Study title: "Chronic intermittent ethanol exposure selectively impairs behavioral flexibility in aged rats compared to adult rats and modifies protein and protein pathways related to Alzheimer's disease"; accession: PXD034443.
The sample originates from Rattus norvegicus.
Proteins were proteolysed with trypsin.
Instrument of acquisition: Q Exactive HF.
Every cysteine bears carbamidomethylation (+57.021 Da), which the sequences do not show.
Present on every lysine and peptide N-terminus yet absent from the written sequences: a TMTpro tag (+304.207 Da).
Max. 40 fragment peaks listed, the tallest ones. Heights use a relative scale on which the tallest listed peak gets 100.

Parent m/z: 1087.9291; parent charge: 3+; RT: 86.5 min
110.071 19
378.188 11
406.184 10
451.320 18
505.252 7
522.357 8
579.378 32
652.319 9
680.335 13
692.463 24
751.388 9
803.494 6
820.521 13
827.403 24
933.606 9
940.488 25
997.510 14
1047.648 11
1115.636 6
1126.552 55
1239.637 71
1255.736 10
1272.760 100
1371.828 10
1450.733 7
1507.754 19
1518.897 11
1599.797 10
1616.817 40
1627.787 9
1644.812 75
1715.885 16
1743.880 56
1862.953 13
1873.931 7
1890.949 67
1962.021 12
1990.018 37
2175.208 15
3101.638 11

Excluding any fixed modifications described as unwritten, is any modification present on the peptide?
No modification to report.

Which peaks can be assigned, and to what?
451.320 y1 +K, 522.357 y2 +A, 579.378 y3 +G, 692.463 y4 +L, 820.521 y5 +Q, 933.606 y6 +L, 1047.648 y7 +N, 1272.760 y9 +PQ, 1371.828 y10 +V, 1518.897 y11 +F, 680.335 b4, 827.403 b5 +F, 940.488 b6 +L, 997.510 b7 +G, 1126.552 b8 +E, 1239.637 b9 +L, 1450.733 b11 +PN, 1507.754 b12 +G, 1644.812 b13 +H, 1743.880 b14 +V, 1890.949 b15 +F, 1990.018 b16 +V, 803.494 y5-NH3, 1255.736 y9-NH3, 1627.787 b13-NH3, 1873.931 b15-NH3, 1616.817 a13, 1715.885 a14, 1862.953 a15, 1962.021 a16, 406.184 int. PNGH, 505.252 int. PNGHV, 652.319 int. PNGHVF, 110.071 immonium H

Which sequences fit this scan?
* SCGAFLGELPNGHVFVPQNLQLGAK (almost certain, 99%)

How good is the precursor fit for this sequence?
We calculate m/z 1087.9281, so the error is +0.9 ppm.

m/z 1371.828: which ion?
The ion at m/z 1371.828 is y10, corresponding to the last 10 residues (VPQNLQLGAK), charge 1+.